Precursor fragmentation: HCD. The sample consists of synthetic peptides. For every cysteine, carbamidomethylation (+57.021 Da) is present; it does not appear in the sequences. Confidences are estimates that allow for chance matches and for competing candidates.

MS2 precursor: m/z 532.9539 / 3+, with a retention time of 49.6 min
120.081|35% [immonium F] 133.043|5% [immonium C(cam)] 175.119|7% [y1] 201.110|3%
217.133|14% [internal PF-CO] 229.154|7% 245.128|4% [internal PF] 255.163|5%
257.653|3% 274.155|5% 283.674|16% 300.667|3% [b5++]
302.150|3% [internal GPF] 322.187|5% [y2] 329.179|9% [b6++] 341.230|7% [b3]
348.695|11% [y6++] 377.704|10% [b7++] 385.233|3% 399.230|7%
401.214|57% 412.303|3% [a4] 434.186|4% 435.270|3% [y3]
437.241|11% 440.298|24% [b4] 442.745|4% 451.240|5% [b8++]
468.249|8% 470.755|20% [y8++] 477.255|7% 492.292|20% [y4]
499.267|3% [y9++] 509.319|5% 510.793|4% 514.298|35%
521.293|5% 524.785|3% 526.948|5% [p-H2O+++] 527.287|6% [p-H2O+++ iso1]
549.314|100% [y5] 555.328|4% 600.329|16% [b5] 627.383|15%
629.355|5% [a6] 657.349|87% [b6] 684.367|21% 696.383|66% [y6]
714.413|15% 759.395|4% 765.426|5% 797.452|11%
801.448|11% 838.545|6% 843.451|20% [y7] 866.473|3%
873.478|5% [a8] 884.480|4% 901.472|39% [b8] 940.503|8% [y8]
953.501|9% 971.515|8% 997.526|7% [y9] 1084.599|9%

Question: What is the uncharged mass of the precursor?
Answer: That works out to 1595.840 Da: (m/z − 1.00728) × 3.

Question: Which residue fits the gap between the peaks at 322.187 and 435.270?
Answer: The match is leucine or isoleucine (L/I): gap 113.083, residue mass 113.084.

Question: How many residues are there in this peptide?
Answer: The peptide is 14 residues long.

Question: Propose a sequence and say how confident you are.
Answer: RALVCGPFFGGIFR (almost certain, 99%)

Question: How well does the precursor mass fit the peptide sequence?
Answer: By calculation the m/z is 532.9538, which means an error of +0.2 ppm.

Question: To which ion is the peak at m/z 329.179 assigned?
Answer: At m/z 329.179: b6++, corresponding to the first 6 residues (RALVCG), charge 2+.